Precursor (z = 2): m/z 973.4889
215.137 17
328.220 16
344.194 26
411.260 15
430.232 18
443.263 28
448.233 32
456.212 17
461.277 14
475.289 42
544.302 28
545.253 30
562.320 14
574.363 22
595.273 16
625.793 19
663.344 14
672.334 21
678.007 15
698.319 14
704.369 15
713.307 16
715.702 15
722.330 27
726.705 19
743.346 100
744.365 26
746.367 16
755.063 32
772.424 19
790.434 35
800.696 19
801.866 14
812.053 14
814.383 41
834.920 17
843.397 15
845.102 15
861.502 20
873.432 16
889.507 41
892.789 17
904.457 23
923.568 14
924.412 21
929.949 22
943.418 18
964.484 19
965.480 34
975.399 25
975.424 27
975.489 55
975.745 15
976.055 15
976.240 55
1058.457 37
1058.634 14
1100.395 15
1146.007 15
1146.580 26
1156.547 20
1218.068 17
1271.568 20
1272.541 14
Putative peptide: FTLIVTDVNEAPQFSQH - 99%
Mods: none
Chemical formula: C88H132N22O28
Precursor mass error: +2.6 ppm
Share of listed intensity explained: 28%
Bond coverage: 8 of 16
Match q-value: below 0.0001
Species: Homo sapiens
Measured neutral mass: 1944.963 Da
Residues whose order the peaks leave open: F1-I4, P12-H17
Annotation: 743.346 y6; 814.383 y7 +A; 943.418 y8 +E; 1156.547 y10 +VN; 1271.568 y11 +D; 475.289 b4; 574.363 b5 +V; 790.434 b7 +TD; 889.507 b8 +V; 344.194 b3-H2O; 772.424 b7-H2O; 861.502 a8; 964.484 p-H2O 2+

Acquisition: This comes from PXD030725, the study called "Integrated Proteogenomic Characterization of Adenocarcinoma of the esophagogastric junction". The sample originates from Homo sapiens. Recorded for this sample: material: esophagogastric junction tissue. Protein cleavage by trypsin. MS/MS acquired on autoflex.